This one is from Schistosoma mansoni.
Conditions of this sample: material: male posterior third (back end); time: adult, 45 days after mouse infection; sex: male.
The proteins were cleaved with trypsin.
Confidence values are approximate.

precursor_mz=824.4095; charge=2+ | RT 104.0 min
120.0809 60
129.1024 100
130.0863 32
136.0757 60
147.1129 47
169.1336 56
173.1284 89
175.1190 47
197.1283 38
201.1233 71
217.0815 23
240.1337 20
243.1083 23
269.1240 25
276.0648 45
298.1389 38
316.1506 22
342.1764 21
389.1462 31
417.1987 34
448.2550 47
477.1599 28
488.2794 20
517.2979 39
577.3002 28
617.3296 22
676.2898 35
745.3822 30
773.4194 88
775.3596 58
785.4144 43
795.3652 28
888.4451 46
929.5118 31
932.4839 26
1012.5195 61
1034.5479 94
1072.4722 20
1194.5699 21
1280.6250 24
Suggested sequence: GNPVSFNFGPNPSSVK
Est. probability: 90%
Other possibilities: n/a
PTMs: none
Calculated monoisotopic mass: 1646.8053 Da
Error: -0.5 ppm
Explained intensity: 24%
Taxon: Schistosoma mansoni
Precursor neutral mass: 1646.804 Da
Fragment ions: 147.1129 y1 +K, 517.2979 y5, 785.4144 y8 +GPN, 932.4839 y9 +F, 1280.6250 y12 +SFN, 269.1240 b3 +GNP, 129.1024 y1-H2O, 130.0863 y1-NH3, 120.0809 Imm-F
Likely also present: KQADYLGVPVEGPFK/2 at m/z 824.44, with 448.2550 y4, 577.3002 y5, 773.4194 y7, 929.5118 y9